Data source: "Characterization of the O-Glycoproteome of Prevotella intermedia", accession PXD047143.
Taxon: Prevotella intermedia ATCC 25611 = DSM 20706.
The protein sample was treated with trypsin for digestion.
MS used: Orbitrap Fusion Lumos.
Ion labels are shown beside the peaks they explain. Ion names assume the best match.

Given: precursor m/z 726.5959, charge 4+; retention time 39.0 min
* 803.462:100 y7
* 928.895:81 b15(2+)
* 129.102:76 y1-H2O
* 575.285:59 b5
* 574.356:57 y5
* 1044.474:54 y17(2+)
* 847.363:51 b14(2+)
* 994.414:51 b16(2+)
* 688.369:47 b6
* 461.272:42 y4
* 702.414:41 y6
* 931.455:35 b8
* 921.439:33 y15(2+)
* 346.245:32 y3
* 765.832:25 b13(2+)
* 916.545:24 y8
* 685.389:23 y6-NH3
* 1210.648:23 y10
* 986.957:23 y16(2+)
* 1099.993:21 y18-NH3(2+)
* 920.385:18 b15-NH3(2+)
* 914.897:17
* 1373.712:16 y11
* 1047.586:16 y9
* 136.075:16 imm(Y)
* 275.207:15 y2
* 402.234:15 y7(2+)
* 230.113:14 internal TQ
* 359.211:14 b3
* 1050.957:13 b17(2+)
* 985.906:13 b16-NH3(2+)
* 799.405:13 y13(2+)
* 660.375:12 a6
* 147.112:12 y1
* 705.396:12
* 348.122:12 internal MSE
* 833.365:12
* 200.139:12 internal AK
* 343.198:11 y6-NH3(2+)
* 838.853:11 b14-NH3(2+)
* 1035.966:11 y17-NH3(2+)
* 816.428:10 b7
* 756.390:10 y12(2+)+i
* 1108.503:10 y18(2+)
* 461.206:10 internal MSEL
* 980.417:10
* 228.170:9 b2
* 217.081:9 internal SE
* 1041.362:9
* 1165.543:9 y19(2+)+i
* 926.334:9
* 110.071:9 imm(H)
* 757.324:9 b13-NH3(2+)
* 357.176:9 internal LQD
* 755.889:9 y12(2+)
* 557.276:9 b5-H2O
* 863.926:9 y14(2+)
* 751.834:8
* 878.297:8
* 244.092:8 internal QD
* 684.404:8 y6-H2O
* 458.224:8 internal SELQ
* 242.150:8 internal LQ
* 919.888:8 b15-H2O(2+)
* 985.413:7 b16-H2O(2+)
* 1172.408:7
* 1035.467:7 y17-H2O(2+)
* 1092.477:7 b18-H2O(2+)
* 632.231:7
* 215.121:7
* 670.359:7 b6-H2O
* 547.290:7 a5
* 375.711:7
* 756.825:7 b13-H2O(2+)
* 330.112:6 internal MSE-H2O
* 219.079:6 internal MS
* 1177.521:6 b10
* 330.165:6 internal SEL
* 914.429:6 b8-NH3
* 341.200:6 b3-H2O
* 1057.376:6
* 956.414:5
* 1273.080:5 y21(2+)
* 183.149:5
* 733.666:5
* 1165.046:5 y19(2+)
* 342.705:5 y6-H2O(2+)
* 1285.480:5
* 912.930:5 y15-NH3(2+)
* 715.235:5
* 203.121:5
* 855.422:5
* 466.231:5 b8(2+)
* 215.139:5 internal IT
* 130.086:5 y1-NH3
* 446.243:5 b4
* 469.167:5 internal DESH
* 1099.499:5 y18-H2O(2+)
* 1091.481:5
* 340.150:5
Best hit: KVMSELQDMDESHYYMITQLDAKK
Confidence in the match: 0.99
Precursor mass error: -0.2 ppm
Intensity explained: 90%
Backbone bonds with an ion: 22 of 23
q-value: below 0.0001
Order not shown by the fragments: K1-V2